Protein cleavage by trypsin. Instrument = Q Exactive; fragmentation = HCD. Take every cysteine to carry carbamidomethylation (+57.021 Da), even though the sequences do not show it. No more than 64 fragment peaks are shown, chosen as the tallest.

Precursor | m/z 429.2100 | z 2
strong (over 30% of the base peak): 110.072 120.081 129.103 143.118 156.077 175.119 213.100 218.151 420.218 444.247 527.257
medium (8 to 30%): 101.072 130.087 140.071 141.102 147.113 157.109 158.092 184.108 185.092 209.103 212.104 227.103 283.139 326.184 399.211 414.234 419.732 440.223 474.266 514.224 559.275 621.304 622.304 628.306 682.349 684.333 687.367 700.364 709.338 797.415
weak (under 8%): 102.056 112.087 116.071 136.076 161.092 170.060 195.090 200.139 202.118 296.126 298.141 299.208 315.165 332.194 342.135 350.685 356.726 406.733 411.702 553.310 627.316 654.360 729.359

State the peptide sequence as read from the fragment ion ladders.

The precursor's neutral mass is 856.405 Da, given m/z 429.2100 and charge 2+.

y ladder (C-terminus first), start = water + proton (19.018):
y1 156.077: +137.059 = H
y2 213.100: +57.023 = G
y3 326.184: +113.084 = L/I
y4 440.223: +114.039 = N
y5 527.257: +87.034 = S
y6 628.306: +101.049 = T
y7 729.359: +101.053 = T
From the last y ion to the intact peptide (MH+): 128.05 = Q

The matched peptide reads QTTSNLGH and has a calculated mass of 856.404 Da. Caveat: nothing in these steps tells L from I.

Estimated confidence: 0.99
Peak annotations:
156.077 → y1
110.072 → Imm-H
213.100 → y2
527.257 → y5
628.306 → y6
684.333 → b7-H2O
326.184 → y3
212.104 → b2-H2O
440.223 → y4
101.072 → a1
514.224 → b5-H2O
202.118 → a2
627.316 → b6-H2O
315.165 → int. SNL
729.359 → y7
195.090 → y2-H2O